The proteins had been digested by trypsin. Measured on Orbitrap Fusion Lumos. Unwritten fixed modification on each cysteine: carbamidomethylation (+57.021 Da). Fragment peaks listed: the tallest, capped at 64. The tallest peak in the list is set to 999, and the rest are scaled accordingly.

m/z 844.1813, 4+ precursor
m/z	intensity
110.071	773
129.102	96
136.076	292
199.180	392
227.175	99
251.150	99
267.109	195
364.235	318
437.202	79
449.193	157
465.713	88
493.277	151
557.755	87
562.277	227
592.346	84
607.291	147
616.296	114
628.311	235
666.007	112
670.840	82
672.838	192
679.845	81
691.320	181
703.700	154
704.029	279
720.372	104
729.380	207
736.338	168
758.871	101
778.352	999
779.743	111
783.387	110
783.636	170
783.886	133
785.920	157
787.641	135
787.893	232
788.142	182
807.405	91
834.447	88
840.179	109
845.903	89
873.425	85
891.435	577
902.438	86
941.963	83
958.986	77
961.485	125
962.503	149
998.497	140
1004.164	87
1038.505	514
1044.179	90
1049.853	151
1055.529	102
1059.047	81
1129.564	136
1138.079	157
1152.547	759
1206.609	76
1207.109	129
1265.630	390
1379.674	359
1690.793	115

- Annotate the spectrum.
  449.193 = y3 +CNR; 562.277 = y4 +I; 691.320 = y5 +E; 778.352 = y6 +S; 891.435 = y7 +I; 1038.505 = y8 +F; 1152.547 = y9 +N; 1265.630 = y10 +L; 1379.674 = y11 +N; 758.871 = y12 2+ +H; 1690.793 = y14 +SS; 845.903 = y14 2+; 902.438 = y15 2+ +I; 958.986 = y16 2+ +L; 1059.047 = y18 2+ +TV; 1138.079 = y20 2+ +GT; 1206.609 = y21 2+ +H; 1004.164 = y26 3+; 1049.853 = y27 3+ +H; 787.641 = y27 4+; 227.175 = b2 +II; 364.235 = b3 +H; 493.277 = b4 +E; 592.346 = b5 +V; 834.447 = b7 +NQ; 962.503 = b8 +Q; 679.845 = b12 2+; 729.380 = b13 2+ +V; 785.920 = b14 2+ +L; 703.700 = b19 3+; 873.425 = y7-H2O; 1129.564 = y20-NH3 2+; 670.840 = b12-H2O 2+; 720.372 = b13-H2O 2+; 199.180 = a2; 251.150 = internal-IH; 267.109 = internal-HE; 110.071 = imm(H); 704.029 = b19 3+ isotope; 787.893 = y27 4+ isotope; 788.142 = y27 4+ 2nd isotope; 1207.109 = y21 2+ isotope

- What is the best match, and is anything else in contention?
    IIHEVNQQHGTTVLISSHNLNFISEICNR (secure, 99%)